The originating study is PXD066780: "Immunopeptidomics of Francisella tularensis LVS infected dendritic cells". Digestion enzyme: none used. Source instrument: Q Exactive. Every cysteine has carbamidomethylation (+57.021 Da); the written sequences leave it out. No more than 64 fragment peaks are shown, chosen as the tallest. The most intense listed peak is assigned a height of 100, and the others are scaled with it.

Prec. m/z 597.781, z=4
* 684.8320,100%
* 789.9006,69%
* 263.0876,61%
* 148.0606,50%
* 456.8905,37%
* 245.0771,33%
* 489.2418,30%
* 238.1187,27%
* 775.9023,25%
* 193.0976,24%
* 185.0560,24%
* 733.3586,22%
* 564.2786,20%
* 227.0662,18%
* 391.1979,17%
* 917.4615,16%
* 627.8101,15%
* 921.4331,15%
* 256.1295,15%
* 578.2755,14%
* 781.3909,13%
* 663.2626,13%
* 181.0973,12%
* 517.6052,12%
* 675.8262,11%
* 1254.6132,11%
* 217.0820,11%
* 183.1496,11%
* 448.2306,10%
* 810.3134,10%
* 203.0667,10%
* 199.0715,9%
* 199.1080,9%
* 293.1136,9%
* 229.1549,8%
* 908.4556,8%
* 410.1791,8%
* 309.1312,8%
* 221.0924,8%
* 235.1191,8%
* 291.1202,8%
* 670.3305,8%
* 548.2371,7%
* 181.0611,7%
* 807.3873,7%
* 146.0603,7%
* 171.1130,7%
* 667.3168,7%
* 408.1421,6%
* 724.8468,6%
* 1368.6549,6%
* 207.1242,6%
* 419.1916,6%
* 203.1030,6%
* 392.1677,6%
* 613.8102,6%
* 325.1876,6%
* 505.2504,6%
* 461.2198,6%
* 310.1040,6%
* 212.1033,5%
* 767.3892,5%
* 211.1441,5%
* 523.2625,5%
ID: GNHTLFHNPHVNPLPTGYEDE, almost certain, 99%
Molecular formula: C106H150N30O34 | Intensity explained: 80% | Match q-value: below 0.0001 | Source protein: Cytochrome c oxidase subunit 6A1, mitochondrial (Cox6a1, P43024) | Location: 91-111 | Residues whose order the peaks leave open: G1-H3, P9-H10, P15-G17, Y18-E19
Fragment ions:
148.0606 y1
171.1130 internal-PT-CO
181.0973 internal-PT-H2O
183.1496 internal-PL-CO
193.0976 internal-GY-CO
199.1080 internal-PT
207.1242 internal-PH-CO
211.1441 internal-PL
212.1033 internal-NP
221.0924 internal-GY
235.1191 internal-PH
238.1187 internal-PTG-H2O
245.0771 y2-H2O
256.1295 internal-PTG
263.0876 y2
291.1202 b3-H2O
293.1136 internal-YE
309.1312 b3
325.1876 internal-NPL
392.1677 b4-H2O
408.1421 internal-YED
410.1791 b4
419.1916 internal-PTGY
448.2306 internal-NPHV
456.8905 b12+++
461.2198 b8++
489.2418 b13+++
505.2504 b5-H2O
523.2625 b5
548.2371 internal-PTGYE
578.2755 b10++
627.8101 b11++
663.2626 internal-PTGYED
670.3305 b6
675.8262 b12-H2O++
684.8320 b12++
724.8468 b13-NH3++
733.3586 b13++
781.3909 b14-NH3++
789.9006 b14++
807.3873 b7
810.3134 y7
908.4556 b17-H2O++
917.4615 b17++
921.4331 b8
1254.6132 b11
1368.6549 b12